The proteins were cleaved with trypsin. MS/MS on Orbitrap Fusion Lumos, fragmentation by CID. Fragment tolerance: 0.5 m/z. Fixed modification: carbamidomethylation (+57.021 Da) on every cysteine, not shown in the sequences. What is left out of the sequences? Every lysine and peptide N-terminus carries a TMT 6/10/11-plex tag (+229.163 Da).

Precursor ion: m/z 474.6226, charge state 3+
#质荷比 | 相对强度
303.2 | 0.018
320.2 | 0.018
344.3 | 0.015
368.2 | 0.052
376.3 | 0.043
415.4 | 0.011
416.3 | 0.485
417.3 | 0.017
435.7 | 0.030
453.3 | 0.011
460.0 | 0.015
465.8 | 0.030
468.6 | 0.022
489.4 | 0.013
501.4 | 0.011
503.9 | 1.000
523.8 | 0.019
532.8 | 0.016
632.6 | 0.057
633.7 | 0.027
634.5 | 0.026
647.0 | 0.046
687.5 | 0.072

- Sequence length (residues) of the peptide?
  The peptide is 8 residues long.

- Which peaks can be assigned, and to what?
  368.2  b4^2
376.3  y1
416.3  b2
417.3  b2 13C
503.9  y6^2
687.5  y4

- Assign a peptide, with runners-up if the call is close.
  ADYRPTIK
Certainty: secure, 98%
Alternatives: none close